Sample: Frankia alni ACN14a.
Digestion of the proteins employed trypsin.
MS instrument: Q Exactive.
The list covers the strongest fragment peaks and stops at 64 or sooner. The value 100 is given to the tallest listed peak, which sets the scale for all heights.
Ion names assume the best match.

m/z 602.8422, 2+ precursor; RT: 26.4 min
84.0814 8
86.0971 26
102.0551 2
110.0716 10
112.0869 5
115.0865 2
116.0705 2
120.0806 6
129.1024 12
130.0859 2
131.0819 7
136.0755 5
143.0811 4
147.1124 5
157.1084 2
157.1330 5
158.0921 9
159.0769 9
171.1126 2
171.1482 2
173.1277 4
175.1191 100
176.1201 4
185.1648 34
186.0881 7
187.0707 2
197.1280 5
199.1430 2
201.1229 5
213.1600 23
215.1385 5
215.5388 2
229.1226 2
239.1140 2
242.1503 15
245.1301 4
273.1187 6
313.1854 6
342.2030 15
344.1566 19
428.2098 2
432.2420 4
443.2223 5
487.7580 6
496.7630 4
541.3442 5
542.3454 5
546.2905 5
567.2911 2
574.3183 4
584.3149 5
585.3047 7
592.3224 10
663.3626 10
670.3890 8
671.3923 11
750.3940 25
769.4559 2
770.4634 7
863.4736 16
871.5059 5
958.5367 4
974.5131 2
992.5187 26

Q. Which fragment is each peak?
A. 84.0814 is immonium K-NH3, 86.0971 is immonium L/I, 102.0551 is immonium E, 112.0869 is immonium R-NH3, 131.0819 is internal-SA-CO, 157.1084 is y1-H2O, 158.0921 is y1-NH3, 159.0769 is internal-SA, 173.1277 is internal-LS-CO, 175.1191 is y1, 176.1201 is y1 iso1, 185.1648 is a2, 201.1229 is internal-LS, 213.1600 is b2, 342.2030 is b3, 432.2420 is y8++, 487.7580 is y9-H2O++, 496.7630 is y9++, 574.3183 is y5-H2O, 592.3224 is y5, 663.3626 is y6, 750.3940 is y7, 863.4736 is y8, 974.5131 is y9-H2O, 992.5187 is y9

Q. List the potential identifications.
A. IVELSAGTMKR (prob. 99%)

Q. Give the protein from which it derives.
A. Aldehyde dehydrogenase (FRAAL0315, Q0RTV7), residues 251 to 261.

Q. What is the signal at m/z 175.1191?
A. The peak at m/z 175.1191 is the ion y1, which here means the last residue (R), charge 1+.

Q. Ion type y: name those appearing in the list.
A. y1, y5, y6, y7, y8 and y9.

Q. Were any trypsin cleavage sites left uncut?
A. 1 altogether: after K10.